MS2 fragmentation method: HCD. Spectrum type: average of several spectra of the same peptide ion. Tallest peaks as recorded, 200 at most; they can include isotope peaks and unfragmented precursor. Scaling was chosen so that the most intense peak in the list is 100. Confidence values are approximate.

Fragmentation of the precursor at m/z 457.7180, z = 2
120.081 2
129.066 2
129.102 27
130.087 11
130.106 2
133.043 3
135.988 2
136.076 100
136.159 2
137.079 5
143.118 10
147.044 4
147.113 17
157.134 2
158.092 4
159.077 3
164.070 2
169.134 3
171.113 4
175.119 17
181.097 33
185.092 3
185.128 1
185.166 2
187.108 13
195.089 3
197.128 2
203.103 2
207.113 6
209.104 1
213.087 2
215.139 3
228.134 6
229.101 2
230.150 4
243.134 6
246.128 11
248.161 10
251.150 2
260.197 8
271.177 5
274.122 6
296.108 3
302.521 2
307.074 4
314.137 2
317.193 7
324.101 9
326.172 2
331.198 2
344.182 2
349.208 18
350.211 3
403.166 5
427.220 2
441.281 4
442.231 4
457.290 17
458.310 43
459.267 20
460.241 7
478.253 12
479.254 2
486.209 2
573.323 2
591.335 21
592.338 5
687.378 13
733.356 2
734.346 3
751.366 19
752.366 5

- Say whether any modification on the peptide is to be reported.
  Yes, the following: carbamidomethylation on C2.

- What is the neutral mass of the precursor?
  913.421 Da, where the mass equals 2 times (m/z − 1.00728).

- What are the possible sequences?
  YC[Carbamidomethyl]IETTK, probability 0.99

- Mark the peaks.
  - 129.10: y1-H2O
- 130.09: y1-NH3
- 130.11: y1-H2O M+1
- 133.04: imm C(cam)
- 136.08: imm Y
- 137.08: imm Y M+1
- 147.11: y1
- 185.09: internal TT-H2O
- 203.10: internal TT
- 215.14: internal IE-CO
- 230.15: y2-H2O
- 243.13: internal IE
- 246.13: internal C[Carbamidomethyl]I-CO
- 248.16: y2
- 274.12: internal C[Carbamidomethyl]I
- 296.11: a2
- 324.10: b2
- 326.17: internal IET-H2O
- 331.20: y3-H2O
- 344.18: internal IET
- 349.21: y3
- 350.21: y3 M+1
- 403.17: internal C[Carbamidomethyl]IE
- 460.24: y4-H2O
- 478.25: y4
- 479.25: y4 M+1
- 573.32: y5-H2O
- 591.34: y5
- 592.34: y5 M+1
- 733.36: y6-H2O
- 734.35: y6-NH3
- 751.37: y6
- 752.37: y6 M+1

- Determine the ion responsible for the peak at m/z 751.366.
  m/z 751.366 is labelled y6, which refers to the last 6 residues (CIETTK), charge 1+.